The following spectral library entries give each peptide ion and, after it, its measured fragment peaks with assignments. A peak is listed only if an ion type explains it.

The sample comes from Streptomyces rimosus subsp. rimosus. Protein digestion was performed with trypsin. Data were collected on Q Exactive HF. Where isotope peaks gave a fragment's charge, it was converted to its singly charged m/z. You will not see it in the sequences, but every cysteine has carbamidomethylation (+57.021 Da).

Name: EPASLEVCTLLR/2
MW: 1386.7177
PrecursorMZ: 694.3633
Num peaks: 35
102.06 28 a1
131.08 231 int. AS-CO
141.07 84 int. AS-H2O
141.10 35 int. PA-CO
159.08 76 int. AS
169.10 39 int. PA
173.13 91 int. SL-CO
175.12 166 y1
199.11 95 a2
201.12 70 int. SL
209.09 170 b2-H2O
215.14 24 int. TL
227.10 55 b2
243.13 52 int. LE
256.13 31 int. PAS
280.13 31 b3-H2O
288.20 70 y2
330.17 36 int. SLE
367.16 284 b4-H2O
381.22 34 y6++
401.29 42 y3
480.25 67 b5-H2O
502.34 111 y4
609.29 57 b6-H2O
645.34 22 y5-NH3
662.37 450 y5
761.44 655 y6
872.47 124 y7-H2O
890.48 999 y7
985.55 18 y8-H2O
1003.56 406 y8
1090.59 338 y9
1143.62 22 y10-H2O
1161.63 245 y10
1258.69 44 y11
Estimated confidence: 99%

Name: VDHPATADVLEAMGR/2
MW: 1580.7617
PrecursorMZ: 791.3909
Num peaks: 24
110.07 389 H immonium
141.10 28 int. PA-CO
169.10 47 int. PA
175.12 97 y1
232.14 97 y2
235.12 65 int. HP
253.09 64 int. DH
306.16 21 int. HPA
324.17 23 a3
334.15 112 b3-H2O
352.16 357 b3
434.22 59 y4
456.21 29 int. PATAD
520.25 26 b5
563.26 26 y5
775.41 116 y7
782.38 72 prec-H2O++
890.44 75 y8
961.48 97 y9
1062.53 133 y10
1133.57 168 y11
1212.61 76 y12-H2O
1230.62 999 y12
1349.67 218 y13-H2O
Estimated confidence: 99%